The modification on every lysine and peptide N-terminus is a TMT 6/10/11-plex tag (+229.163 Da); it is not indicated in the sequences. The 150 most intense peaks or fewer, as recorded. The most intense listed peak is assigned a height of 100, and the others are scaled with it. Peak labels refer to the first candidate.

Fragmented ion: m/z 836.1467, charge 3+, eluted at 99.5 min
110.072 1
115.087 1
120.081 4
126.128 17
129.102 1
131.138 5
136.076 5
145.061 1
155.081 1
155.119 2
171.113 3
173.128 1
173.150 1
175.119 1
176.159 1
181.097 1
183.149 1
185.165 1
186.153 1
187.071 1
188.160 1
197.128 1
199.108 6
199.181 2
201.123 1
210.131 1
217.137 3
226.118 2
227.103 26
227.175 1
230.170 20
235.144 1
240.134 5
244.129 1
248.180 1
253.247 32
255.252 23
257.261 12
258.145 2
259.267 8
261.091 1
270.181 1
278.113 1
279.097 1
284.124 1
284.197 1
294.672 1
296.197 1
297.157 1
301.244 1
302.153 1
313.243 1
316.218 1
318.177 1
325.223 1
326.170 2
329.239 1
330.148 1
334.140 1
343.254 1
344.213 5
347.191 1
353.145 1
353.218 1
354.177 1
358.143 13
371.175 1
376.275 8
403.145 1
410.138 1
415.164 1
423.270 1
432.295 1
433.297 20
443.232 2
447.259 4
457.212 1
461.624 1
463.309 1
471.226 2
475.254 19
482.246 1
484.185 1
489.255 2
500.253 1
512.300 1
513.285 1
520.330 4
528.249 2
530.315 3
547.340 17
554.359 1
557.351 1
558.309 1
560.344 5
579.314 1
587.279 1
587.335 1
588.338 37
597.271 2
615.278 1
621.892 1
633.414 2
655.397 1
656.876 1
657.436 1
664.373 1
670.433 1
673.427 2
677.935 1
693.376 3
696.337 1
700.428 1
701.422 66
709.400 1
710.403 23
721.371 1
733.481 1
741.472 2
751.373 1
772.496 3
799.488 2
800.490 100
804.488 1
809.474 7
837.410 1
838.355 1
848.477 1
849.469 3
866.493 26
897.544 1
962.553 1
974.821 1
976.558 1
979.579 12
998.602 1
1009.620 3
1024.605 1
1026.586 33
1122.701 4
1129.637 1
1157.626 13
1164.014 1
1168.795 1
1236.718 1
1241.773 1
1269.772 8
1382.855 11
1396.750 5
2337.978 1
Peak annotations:
  126.128 reporter
  131.138 reporter
  136.076 imm Y
  145.061 internal GS
  171.113 internal IG
  173.128 internal SI-CO
  197.128 internal VP
  199.108 internal PE-CO
  199.181 internal II-CO
  201.123 internal SI
  227.103 internal PE
  227.175 internal II
  230.170 cleaved tag
  240.134 internal IGS-H2O
  258.145 internal IGS
  261.091 internal EM
  270.181 internal IGV
  278.113 internal YN
  284.197 internal IIG
  302.153 internal MIG
  316.218 a1+
  326.170 internal VPE
  344.213 b1+
  347.191 y4-NH3++
  358.143 internal PEM
  376.275 y1+
  433.297 y2+
  447.259 a2+
  457.212 internal VPEM
  471.226 internal PEMI
  475.254 b2+
  528.249 internal PEMIG
  530.315 y3-NH3+
  547.340 y3+
  560.344 a3+
  588.338 b3+
  615.278 internal PEMIGS
  673.427 a4+
  693.376 y4-NH3+
  701.422 b4+
  710.403 y4+
  772.496 a5+
  800.490 b5+
  809.474 y5+
  849.469 y6-NH3+
  866.493 y6+
  897.544 b6+
  962.553 y7-NH3+
  979.579 y7+
  1026.586 b7+
  1129.637 a8+
  1157.626 b8+
  1236.718 y10+
  1396.750 b11-H2O+
Candidates:
1. NMIIVPEMIGSIIGVYNGK - confident
Modifications: only the fixed ones
Molecular formula: C108[13C]8H194N24[15N]2O30S2
Calculated mass: 2505.4105 Da
Explained intensity: 75%
Bonds covered: 16 of 18
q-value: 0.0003
Precursor neutral mass: 2505.418 Da

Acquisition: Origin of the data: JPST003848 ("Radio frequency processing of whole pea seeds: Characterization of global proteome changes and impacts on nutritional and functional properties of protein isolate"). Sample source (organism): Lathyrus oleraceus subsp. oleraceus. The protein sample was treated with trypsin for digestion. MS used: Q Exactive.